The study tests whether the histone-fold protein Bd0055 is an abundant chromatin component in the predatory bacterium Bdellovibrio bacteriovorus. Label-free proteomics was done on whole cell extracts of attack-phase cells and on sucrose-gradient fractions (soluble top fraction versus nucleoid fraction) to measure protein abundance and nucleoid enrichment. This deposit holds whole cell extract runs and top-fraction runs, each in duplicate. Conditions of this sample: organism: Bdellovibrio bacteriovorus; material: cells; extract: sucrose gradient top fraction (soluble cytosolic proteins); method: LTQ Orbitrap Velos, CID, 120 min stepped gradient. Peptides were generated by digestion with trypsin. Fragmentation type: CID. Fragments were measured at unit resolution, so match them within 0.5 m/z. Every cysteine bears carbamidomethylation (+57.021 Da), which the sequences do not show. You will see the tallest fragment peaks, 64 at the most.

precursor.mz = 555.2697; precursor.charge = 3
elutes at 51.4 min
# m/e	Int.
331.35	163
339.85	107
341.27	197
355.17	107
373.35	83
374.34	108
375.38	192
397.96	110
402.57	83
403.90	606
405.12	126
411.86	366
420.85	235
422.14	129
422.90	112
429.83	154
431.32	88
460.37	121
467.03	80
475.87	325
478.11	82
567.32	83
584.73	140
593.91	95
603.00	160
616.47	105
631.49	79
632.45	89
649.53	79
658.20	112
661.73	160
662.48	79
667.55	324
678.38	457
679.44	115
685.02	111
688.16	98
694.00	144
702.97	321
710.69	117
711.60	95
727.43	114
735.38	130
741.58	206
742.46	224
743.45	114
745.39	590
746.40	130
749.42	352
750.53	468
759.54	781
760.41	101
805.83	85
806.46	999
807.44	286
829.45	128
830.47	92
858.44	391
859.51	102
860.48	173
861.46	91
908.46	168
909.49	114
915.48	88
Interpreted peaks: 806.46 is y8 | 759.54 is b16^2+ | 403.90 is y8^2+ | 745.39 is b8 | 750.53 is b16-H2O^2+ | 678.38 is y6 | 858.44 is b9 | 749.42 is y7 | 667.55 is b14^2+ | 702.97 is b15^2+ | 807.44 is y8 iso1 | 331.35 is y3 | 603.00 is b13^2+ | 429.83 is b9^2+ | 746.40 is b8 iso1 | 460.37 is y4 or y9^2+ | 679.44 is y6 iso1 | 859.51 is b9 iso1 | 915.48 is b10 | 373.35 is b8^2+
Peptide call: SHSTTSSGLGAM[Oxidation]AEALK
Assignment confidence: almost certain, 99%
Close rivals: -
PTMs: oxidation on M12 | Theoretical neutral mass: 1662.7883 Da | Error: -0.6 ppm | Bond coverage: 8 of 16 | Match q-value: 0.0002 | Protein: 30S ribosomal protein S1 (B9G79_12765, A0A1Z3NA98) | Precursor neutral mass: 1662.787 Da | Order not shown by the fragments: S1-G8, M12-A13